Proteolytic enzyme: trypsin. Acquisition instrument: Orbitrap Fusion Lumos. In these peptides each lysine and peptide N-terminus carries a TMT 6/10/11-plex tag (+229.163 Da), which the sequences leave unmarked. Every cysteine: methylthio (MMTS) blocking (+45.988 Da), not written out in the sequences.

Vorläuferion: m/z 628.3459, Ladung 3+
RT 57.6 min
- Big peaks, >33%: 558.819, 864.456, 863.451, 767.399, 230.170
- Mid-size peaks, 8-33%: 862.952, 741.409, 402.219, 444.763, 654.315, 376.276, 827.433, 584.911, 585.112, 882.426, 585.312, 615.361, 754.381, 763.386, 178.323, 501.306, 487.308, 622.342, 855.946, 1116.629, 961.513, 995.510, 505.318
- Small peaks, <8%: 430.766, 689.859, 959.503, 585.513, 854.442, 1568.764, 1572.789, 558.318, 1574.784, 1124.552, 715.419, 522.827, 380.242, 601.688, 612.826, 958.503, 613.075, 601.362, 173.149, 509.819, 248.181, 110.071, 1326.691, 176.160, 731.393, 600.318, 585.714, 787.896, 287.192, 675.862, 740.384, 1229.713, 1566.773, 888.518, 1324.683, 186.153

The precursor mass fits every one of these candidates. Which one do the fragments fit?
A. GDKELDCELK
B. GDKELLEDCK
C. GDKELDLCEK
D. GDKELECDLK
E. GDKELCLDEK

C, sequence GDKELDLCEK. Totals of matched b and y ions: 15 for A, 12 for B, 20 for C, 12 for D and 14 for E.

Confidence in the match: 99%
Annotated peaks: 230.17 -> cleaved tag | 287.19 -> b1 | 376.28 -> y1 | 380.24 -> b3++ | 402.22 -> b2 | 444.76 -> b4++ | 487.31 -> y2-H2O | 501.31 -> b5++ | 505.32 -> y2 | 558.82 -> b6++ | 615.36 -> b7++ | 622.34 -> precursor-H2O+++ | 654.32 -> y3 | 689.86 -> b8++ | 715.42 -> DKEL internal | 741.41 -> y8++ | 754.38 -> b9++ | 767.40 -> y4 | 882.43 -> y5 | 888.52 -> b4 | 995.51 -> y6 | 1116.63 -> b6 | 1124.55 -> y7 | 1229.71 -> b7